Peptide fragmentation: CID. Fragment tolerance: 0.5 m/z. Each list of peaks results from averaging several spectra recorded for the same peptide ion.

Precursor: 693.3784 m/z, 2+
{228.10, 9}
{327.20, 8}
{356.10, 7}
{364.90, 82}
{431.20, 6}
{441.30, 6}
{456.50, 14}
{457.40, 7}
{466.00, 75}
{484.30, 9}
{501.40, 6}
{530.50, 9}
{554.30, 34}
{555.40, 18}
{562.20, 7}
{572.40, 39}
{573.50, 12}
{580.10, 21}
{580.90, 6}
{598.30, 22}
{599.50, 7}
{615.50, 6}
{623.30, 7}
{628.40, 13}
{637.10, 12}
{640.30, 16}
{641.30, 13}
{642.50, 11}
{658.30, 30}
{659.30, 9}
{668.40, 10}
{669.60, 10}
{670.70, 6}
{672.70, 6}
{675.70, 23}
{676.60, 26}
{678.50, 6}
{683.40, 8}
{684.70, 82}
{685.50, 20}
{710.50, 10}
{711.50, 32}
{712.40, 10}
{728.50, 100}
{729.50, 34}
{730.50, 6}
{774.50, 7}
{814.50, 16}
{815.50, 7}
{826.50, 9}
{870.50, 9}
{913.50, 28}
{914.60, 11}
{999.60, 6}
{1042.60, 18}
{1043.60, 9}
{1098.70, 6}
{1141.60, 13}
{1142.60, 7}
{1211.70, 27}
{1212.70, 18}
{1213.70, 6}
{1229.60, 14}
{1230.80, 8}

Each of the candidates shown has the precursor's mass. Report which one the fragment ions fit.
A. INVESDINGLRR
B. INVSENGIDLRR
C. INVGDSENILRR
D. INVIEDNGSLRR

The answer is A. Matched b and y fragment ions: 13 for A, 9 for B, 7 for C and 7 for D.

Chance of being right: 99%
What each peak is: 501.40 -> y(4) | 615.50 -> y(5) | 728.50 -> y(6) | 364.90 -> y(6)^2+ | 466.00 -> y(8)^2+ | 530.50 -> y(9)^2+ | 580.10 -> y(10)^2+ | 637.10 -> y(11)^2+ | 228.10 -> b(2) | 327.20 -> b(3) | 456.50 -> b(4) | 658.30 -> b(6) | 1211.70 -> b(11) | 484.30 -> y(4)-NH3 | 598.30 -> y(5)-NH3 | 711.50 -> y(6)-NH3 | 826.50 -> y(7)-NH3 | 913.50 -> y(8)-NH3 | 1042.60 -> y(9)-NH3 | 1141.60 -> y(10)-NH3 | 640.30 -> b(6)-H2O | 684.70 -> precursor-H2O^2+ | 659.30 -> b(6) M+1 | 712.40 -> y(6)-NH3 M+1 | 729.50 -> y(6) M+1 | 914.60 -> y(8)-NH3 M+1 | 1043.60 -> y(9)-NH3 M+1 | 1142.60 -> y(10)-NH3 M+1 | 1212.70 -> b(11) M+1